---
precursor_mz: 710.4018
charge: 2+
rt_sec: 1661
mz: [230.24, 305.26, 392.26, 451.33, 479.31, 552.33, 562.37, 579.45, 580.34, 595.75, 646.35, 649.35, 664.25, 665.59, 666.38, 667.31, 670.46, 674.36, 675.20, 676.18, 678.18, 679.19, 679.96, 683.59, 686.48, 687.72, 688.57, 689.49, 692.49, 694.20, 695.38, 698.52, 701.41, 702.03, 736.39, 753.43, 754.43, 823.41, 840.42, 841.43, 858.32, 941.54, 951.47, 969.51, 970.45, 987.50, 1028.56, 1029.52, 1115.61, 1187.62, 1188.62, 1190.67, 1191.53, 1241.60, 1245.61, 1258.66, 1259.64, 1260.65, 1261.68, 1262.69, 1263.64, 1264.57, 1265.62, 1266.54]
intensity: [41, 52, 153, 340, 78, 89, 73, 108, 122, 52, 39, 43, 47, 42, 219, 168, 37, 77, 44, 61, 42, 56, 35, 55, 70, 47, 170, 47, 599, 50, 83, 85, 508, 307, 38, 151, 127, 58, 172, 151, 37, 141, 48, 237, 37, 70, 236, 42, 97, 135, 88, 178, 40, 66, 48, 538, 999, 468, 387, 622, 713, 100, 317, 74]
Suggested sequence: [+304.2071]-SSTSSSQK[+304.2071]
Conf.: 0.99
Chemical formula: C46[13C]14H104N12[15N]4O22; Calculated monoisotopic mass: 1418.7862 Da; Error: +2.0 ppm; Matched intensity: 28%; Backbone bonds with an ion: 7 of 7; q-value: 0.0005; From protein: Calmodulin-regulated spectrin-associated protein 1 (CAMSAP1, Q5T5Y3); Residues the ladder does not order: none
Fragment annotation: b1 (392.26); y1 or a2 (451.33); b2 (479.31); a3 (552.33); y2 (579.45); b3 (580.34); y3 (666.38); prec-H2O^2 (701.41); y4 (753.43); b5 (754.43); y5 (840.42); b6 (841.43); y6 (941.54); b7-H2O (951.47); b7 (969.51); b7 13C (970.45); y7 (1028.56); y7 13C (1029.52)

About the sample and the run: The material is from Homo sapiens. Sample details: strain: neuroblastoma cell line expressing inducible ALK-BirA*; material: cells; extract: streptavidin pull-down of biotinylated proteins. Digested with trypsin. The spectra come from Orbitrap Fusion Lumos, and fragmentation was by CID. Low-resolution MS/MS; allow 0.5 m/z on fragment masses.